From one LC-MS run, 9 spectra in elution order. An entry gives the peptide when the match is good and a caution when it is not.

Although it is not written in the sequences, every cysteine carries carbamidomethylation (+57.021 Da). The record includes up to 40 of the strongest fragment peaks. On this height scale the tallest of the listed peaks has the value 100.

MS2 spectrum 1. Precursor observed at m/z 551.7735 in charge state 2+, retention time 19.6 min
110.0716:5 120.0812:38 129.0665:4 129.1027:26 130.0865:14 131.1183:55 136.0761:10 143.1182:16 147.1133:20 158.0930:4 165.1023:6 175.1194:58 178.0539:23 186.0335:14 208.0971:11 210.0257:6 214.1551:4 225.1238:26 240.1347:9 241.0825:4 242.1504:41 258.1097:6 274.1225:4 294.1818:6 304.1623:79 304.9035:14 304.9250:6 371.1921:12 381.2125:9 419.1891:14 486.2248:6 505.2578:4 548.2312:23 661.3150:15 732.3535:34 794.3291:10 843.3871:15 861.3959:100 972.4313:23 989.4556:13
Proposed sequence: LQEALEDER (0.99)
Protein's organism: Homo sapiens; Observed mass: 1101.532 Da
Identified fragments: y1+ at 175.1194, y2+ at 304.1623, y3+ at 419.1891, y4+ at 548.2312, y5+ at 661.3150, y6+ at 732.3535, y7+ at 861.3959, y8+ at 989.4556, b2+ at 242.1504, b3+ at 371.1921, y1-NH3+ at 158.0930, y7-H2O+ at 843.3871, y8-NH3+ at 972.4313, y8-H2O++ at 486.2248, b2-NH3+ at 225.1238, a2+ at 214.1551, QE internal at 258.1097

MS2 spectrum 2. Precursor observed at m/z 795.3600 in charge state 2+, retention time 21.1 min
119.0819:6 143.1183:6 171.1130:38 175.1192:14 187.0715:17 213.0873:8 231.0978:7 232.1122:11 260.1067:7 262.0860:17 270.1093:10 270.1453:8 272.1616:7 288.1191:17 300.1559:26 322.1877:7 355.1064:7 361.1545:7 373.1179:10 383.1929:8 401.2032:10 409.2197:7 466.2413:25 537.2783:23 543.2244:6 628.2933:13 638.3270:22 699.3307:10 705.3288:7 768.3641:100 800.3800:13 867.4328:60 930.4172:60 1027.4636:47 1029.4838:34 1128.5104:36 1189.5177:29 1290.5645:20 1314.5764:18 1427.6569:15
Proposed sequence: none found
Observed mass: 1588.705 Da

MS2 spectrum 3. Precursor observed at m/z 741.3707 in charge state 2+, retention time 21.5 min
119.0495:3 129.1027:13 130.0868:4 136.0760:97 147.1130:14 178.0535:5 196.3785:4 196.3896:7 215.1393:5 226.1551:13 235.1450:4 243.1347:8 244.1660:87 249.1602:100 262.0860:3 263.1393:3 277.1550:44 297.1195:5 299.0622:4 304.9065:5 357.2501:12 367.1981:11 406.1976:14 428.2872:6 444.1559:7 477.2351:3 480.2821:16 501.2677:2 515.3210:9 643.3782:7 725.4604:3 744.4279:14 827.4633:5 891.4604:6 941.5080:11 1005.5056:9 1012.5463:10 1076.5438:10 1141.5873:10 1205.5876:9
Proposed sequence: YLEANM(ox)TQSALPK (0.99)
Protein's organism: Homo sapiens; Observed mass: 1480.727 Da
Identified fragments: y1+ at 147.1130, y2+ at 244.1660, y3+ at 357.2501, y4+ at 428.2872, y5+ at 515.3210, y6+ at 643.3782, y7+ at 744.4279, y8+ at 891.4604, y9+ at 1005.5056, y10+ at 1076.5438, y11+ at 1205.5876, b2+ at 277.1550, b3+ at 406.1976, b4+ at 477.2351, y1-H2O+ at 129.1027, y1-NH3+ at 130.0868, y2-H2O+ at 226.1551, y8-CH4SO+ at 827.4633, y9-CH4SO+ at 941.5080, y10-CH4SO+ at 1012.5463, y11-CH4SO+ at 1141.5873, a2+ at 249.1602, LE-CO internal at 215.1393, LE internal at 243.1347, NM(ox) internal at 262.0860, imm Y at 136.0760

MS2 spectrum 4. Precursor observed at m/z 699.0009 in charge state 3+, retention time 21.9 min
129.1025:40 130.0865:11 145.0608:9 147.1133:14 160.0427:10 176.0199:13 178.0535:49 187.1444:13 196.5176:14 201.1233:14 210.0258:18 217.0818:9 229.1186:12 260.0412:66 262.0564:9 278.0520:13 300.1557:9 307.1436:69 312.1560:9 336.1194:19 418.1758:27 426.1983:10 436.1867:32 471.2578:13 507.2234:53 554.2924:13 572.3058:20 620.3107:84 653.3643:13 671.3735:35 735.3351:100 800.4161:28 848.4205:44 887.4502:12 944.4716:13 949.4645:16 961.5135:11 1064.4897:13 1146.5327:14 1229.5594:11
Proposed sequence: KVNETVESGSDTLDLAECK (0.99)
Protein's organism: Homo sapiens; Observed mass: 2093.981 Da
Identified fragments: y1+ at 147.1133, y2+ at 307.1436, y3+ at 436.1867, y4+ at 507.2234, y5+ at 620.3107, y6+ at 735.3351, y7+ at 848.4205, y8+ at 949.4645, y9+ at 1064.4897, b4+ at 471.2578, b5+ at 572.3058, b6+ at 671.3735, b7+ at 800.4161, b8+ at 887.4502, b9+ at 944.4716, b11+ at 1146.5327, y1-H2O+ at 129.1025, y1-NH3+ at 130.0865, y3-H2O+ at 418.1758, b5-H2O+ at 554.2924, b6-H2O+ at 653.3643, b12-H2O+ at 1229.5594, SG internal at 145.0608, TV internal at 201.1233, ES internal at 217.0818, VE internal at 229.1186, DLA internal at 300.1557

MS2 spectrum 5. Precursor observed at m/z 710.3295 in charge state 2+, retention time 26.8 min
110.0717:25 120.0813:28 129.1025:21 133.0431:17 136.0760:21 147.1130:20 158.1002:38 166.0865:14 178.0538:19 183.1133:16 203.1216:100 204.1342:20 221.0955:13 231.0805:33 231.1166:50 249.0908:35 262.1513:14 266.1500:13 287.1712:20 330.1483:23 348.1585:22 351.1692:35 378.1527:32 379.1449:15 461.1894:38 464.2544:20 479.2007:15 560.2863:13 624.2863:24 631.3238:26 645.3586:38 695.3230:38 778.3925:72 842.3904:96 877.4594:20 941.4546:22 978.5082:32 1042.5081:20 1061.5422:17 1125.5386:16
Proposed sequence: MVM(ox)TVFACLM(ox)GK (0.99)
Observed mass: 1418.644 Da
Identified fragments: y1+ at 147.1130, y2+ at 204.1342, y3+ at 351.1692, y4+ at 464.2544, y5+ at 624.2863, y6+ at 695.3230, y7+ at 842.3904, y8+ at 941.4546, y9+ at 1042.5081, b2+ at 231.1166, b3+ at 378.1527, b4+ at 479.2007, y1-H2O+ at 129.1025, y3-CH4SO+ at 287.1712, y5-CH4SO+ at 560.2863, y6-CH4SO+ at 631.3238, y7-CH4SO+ at 778.3925, y8-CH4SO+ at 877.4594, y9-CH4SO+ at 978.5082, y10-CH4SO+ at 1125.5386, b4-H2O+ at 461.1894, a2+ at 203.1216, M(ox)T-CO internal at 221.0955, M(ox)T-H2O internal at 231.0805, M(ox)T internal at 249.0908, VM(ox)T-H2O internal at 330.1483, VM(ox)T internal at 348.1585, FAC internal at 379.1449, imm F at 120.0813, imm C(cam) at 133.0431

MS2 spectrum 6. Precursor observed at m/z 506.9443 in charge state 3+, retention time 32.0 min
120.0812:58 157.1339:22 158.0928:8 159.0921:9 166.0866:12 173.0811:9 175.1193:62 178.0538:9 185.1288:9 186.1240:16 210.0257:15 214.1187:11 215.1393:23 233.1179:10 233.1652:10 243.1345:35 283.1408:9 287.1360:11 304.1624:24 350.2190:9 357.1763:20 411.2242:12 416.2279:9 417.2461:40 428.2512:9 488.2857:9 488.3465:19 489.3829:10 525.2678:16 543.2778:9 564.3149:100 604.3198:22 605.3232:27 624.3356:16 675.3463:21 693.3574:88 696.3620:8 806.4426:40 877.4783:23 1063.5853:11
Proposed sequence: LENVSVALEFLER (0.99)
Protein's organism: Homo sapiens; Observed mass: 1517.811 Da
Identified fragments: y1+ at 175.1193, y2+ at 304.1624, y3+ at 417.2461, y4+ at 564.3149, y5+ at 693.3574, y6+ at 806.4426, y7+ at 877.4783, y9+ at 1063.5853, b2+ at 243.1345, b3+ at 357.1763, b5+ at 543.2778, y1-NH3+ at 158.0928, y2-NH3+ at 287.1360, y5-H2O+ at 675.3463, b5-H2O+ at 525.2678, b6-H2O+ at 624.3356, b7-NH3+ at 696.3620, a2+ at 215.1393, AL-CO internal at 157.1339, AL internal at 185.1288, NV-CO internal at 186.1240, NV internal at 214.1187, imm F at 120.0812

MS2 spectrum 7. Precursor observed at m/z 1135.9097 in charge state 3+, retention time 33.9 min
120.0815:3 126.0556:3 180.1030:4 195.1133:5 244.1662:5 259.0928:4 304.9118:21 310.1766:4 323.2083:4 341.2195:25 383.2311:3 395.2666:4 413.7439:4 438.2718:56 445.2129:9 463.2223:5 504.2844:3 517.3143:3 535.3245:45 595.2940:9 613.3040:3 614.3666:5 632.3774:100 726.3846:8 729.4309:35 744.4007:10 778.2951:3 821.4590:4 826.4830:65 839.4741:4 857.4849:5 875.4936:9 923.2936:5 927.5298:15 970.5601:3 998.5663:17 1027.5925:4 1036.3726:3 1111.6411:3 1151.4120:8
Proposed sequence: IM(ox)TTLSVLLGVDLGSM(ox)DEEEEIATPPPPPPPK (0.90)
Protein's organism: Homo sapiens; Observed mass: 3404.707 Da
Identified fragments: y2+ at 244.1662, y3+ at 341.2195, y4+ at 438.2718, y5+ at 535.3245, y6+ at 632.3774, y7+ at 729.4309, y8+ at 826.4830, y8++ at 413.7439, y9+ at 927.5298, y10+ at 998.5663, b4+ at 463.2223, b8+ at 875.4936, y3-H2O+ at 323.2083, b4-H2O+ at 445.2129, b7-H2O+ at 744.4007, b8-H2O+ at 857.4849, b9-H2O+ at 970.5601, b10-H2O+ at 1027.5925, PP internal at 195.1133, EE internal at 259.0928, IATP internal at 383.2311

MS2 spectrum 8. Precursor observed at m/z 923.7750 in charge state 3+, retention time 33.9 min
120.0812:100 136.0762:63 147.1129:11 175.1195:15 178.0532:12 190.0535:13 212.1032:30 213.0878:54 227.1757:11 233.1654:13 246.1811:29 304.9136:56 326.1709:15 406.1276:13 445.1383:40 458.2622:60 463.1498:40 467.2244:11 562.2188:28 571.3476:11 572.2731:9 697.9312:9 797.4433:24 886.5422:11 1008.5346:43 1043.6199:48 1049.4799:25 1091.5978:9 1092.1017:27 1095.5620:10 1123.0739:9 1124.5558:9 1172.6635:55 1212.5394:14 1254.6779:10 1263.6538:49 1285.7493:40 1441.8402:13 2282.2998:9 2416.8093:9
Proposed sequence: TPMEIFVCAYFM(ox)PASPNPELPDVK (0.90)
Protein's organism: Bos taurus; Observed mass: 2768.303 Da
Identified fragments: y1+ at 147.1129, y2+ at 246.1811, y4+ at 458.2622, y5+ at 571.3476, y7+ at 797.4433, y9+ at 1008.5346, y10+ at 1095.5620, y12+ at 1263.6538, b5+ at 572.2731, b9+ at 1049.4799, b10+ at 1212.5394, PN internal at 212.1032, PD internal at 213.0878, LPD internal at 326.1709, PASPN internal at 467.2244, imm F at 120.0812, imm Y at 136.0762

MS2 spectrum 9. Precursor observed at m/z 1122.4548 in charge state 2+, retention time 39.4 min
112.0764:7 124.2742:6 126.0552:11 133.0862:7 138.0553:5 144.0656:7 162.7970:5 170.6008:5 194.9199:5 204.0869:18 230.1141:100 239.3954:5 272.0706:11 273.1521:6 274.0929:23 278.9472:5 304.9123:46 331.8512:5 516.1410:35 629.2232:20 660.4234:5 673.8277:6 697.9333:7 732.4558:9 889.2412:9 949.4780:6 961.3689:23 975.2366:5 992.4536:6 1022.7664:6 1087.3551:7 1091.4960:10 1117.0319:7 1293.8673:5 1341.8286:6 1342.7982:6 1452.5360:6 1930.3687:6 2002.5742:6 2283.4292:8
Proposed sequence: (pyro)-QCEDLANFTENM(ox)VVFGCPN (0.90)
Protein's organism: Bos taurus; Observed mass: 2242.895 Da
Identified fragments: y2+ at 230.1141, b2+ at 272.0706, b4+ at 516.1410, b5+ at 629.2232, b8+ at 961.3689, b12+ at 1452.5360

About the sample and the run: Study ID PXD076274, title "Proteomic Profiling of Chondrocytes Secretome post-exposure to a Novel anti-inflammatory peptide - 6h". Derived from Homo sapiens. The study tests an anti-inflammatory peptide (PTD-p65) targeting NF-κB p65 signalling as a therapy for osteoarthritis. TNFα-stimulated SW1353 chondrosarcoma chondrocytes were pretreated with the peptide, and their secreted proteins after 6 h of treatment were profiled by label-free LC-MS/MS. SW1353 cells stimulated with TNFα (1 ng/ml) in low-serum phenol-red-free medium; conditioned medium collected; reduction with DTT, alkylation with IAA, Trypsin/Lys-C digestion, TFA acidification; label-free LC-MS/MS on Q Exactive HF. Digestion protease: trypsin. Data were collected on Q Exactive HF.